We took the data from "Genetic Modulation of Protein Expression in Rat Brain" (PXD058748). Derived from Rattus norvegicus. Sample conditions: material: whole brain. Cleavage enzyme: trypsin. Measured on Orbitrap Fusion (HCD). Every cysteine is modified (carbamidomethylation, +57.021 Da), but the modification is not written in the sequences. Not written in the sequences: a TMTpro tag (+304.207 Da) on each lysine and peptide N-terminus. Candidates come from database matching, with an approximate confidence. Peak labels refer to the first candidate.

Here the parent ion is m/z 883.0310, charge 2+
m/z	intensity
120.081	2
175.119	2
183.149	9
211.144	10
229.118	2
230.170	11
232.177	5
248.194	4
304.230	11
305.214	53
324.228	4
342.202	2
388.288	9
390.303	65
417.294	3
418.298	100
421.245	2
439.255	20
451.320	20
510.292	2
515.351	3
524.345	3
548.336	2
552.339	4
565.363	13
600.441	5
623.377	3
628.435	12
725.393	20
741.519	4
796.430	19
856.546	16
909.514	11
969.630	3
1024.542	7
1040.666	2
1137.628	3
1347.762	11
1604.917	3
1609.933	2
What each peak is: 451.320 y1 +K, 565.363 y2 +N, 725.393 y3 +C, 796.430 y4 +A, 909.514 y5 +I, 1024.542 y6 +D, 1137.628 y7 +L, 1347.762 y9 +PL, 418.298 b1 +L, 515.351 b2 +P, 628.435 b3 +L, 741.519 b4 +L, 856.546 b5 +D, 969.630 b6 +I, 1040.666 b7 +A, 548.336 y2-NH3, 390.303 a1, 600.441 a3, 183.149 PL-CO internal, 211.144 PL internal, 229.118 LD internal, 324.228 PLL internal, 342.202 LLD internal, 439.255 PLLD internal, 552.339 PLLDI internal, 623.377 PLLDIA internal, 305.214 cleaved tag
Putative peptide: LPLLDIACNK (prob. 99%)
Mods: only the fixed ones
Chemical formula: C67[13C]14H139N15[15N]4O21S
Share of listed intensity explained: 88%
Bond coverage: 9 of 9
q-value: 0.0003
Species: Rattus norvegicus
Observed mass: 1764.047 Da
Residues whose order the peaks leave open: none